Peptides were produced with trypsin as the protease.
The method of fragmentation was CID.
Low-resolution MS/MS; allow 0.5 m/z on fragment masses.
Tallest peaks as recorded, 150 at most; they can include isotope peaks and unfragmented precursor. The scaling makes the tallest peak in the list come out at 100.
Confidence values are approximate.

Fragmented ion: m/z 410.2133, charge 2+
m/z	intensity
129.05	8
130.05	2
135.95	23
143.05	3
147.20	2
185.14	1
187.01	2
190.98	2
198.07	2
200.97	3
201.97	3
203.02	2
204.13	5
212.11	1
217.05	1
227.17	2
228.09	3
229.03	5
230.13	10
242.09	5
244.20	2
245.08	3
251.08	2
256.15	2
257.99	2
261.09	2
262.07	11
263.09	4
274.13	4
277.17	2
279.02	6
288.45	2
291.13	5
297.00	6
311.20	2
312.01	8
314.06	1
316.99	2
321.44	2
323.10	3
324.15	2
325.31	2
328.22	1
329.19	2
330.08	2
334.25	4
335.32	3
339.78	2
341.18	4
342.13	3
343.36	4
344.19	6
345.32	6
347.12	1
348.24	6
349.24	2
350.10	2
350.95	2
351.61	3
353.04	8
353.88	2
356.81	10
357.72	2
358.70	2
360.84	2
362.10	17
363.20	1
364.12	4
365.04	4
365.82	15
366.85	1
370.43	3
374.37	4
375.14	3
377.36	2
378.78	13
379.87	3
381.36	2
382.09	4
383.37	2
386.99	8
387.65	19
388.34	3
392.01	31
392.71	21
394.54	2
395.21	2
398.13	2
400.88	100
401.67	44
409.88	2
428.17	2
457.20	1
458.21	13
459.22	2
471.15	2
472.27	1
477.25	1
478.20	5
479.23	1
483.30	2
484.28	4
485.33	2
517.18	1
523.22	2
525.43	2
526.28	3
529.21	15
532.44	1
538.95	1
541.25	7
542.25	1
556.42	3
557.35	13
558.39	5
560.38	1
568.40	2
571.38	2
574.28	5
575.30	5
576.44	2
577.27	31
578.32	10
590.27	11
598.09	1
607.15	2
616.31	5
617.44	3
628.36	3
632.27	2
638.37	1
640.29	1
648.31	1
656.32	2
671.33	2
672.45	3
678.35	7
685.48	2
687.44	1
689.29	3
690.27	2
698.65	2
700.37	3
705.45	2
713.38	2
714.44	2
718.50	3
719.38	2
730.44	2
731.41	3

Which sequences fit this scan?
TKDLASNA, probability 0.99

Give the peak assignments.
400.88 (precursor-H2O²⁺), 362.10 (y(4)), 529.21 (b(5)), 365.82 (b(7)²⁺), 458.21 (b(4)), 590.27 (y(6)), 230.13 (b(2)), 291.13 (y(3)), 204.13 (y(2)), 616.31 (b(6)), 700.37 (y(7)-H2O), 730.44 (b(7)), 459.22 (b(4) iso1), 363.20 (y(4) iso1)

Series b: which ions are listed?
b2, b4, b5, b6 and b7.

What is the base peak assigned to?
m/z 400.88 corresponds to precursor-H2O²⁺, i.e. the whole peptide after loss of water.